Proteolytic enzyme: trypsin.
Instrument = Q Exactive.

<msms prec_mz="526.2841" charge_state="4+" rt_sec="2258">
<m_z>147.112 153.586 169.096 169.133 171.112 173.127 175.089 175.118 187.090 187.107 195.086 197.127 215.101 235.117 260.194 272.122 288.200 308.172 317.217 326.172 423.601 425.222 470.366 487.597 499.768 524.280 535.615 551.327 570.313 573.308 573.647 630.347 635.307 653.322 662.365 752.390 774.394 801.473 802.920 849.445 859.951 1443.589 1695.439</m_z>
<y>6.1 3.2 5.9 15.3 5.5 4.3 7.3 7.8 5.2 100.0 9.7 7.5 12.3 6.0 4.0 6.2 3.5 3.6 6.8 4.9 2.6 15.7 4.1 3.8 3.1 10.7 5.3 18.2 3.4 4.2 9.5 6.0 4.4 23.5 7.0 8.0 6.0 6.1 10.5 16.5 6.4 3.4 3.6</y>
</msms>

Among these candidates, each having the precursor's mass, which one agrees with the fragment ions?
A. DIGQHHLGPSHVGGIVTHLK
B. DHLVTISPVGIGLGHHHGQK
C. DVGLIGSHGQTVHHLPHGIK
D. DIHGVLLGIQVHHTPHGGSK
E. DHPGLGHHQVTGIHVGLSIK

Choose C, DVGLIGSHGQTVHHLPHGIK. Matching the b and y ions to the spectrum gives 4 for A, 1 for B, 12 for C, 1 for D and 2 for E.

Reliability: high, 99%
Ions assigned:
m/z 147.112: y1
m/z 260.194: y2
m/z 317.217: y3
m/z 551.327: y5
m/z 801.473: y7
m/z 662.365: y12++
m/z 487.597: y13+++
m/z 802.920: y15++
m/z 535.615: y15+++
m/z 573.308: y16+++
m/z 215.101: b2
m/z 272.122: b3
m/z 187.107: a2
m/z 171.112: int GL
m/z 195.086: int HG
m/z 235.117: int PH
m/z 308.172: int HGI